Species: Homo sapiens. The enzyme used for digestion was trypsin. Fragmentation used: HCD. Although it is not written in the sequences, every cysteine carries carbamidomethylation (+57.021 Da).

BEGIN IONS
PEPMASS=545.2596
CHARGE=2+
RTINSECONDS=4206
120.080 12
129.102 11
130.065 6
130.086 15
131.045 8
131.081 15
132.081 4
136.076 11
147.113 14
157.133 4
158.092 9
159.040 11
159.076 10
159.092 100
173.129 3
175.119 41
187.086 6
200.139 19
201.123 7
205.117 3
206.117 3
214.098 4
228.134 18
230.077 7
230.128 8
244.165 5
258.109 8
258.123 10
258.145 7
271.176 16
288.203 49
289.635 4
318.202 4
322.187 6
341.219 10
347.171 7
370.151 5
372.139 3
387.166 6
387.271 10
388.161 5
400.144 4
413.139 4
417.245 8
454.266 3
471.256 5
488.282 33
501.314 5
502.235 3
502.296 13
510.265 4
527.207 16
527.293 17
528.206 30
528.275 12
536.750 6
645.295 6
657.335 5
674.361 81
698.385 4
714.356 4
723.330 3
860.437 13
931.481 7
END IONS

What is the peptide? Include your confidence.
[Carbamyl]-DAWWAEIR
Chance of being right: 99%
Runners-up: nothing close

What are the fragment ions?
175.119 = y1; 288.203 = y2; 417.245 = y3; 488.282 = y4; 674.361 = y5; 860.437 = y6; 931.481 = y7; 159.040 = b1; 230.077 = b2; 158.092 = y1-NH3; 271.176 = y2-NH3; 471.256 = y4-NH3; 657.335 = y5-NH3; 131.045 = a1; 388.161 = a3; 536.750 = p-NH3^2+; 230.128 = internal AW-CO; 258.123 = internal AW; 387.166 = internal WAE; 159.092 = immonium W

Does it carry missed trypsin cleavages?
Missed sites: 0.

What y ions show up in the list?
y1, y2, y3, y4, y5, y6 and y7.

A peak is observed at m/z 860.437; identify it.
The signal at m/z 860.437 corresponds to y6, namely the last 6 residues (WWAEIR), charge 1+.

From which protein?
C2 domain-containing protein 5 (C2CD5, Q86YS7), residues 389 to 396.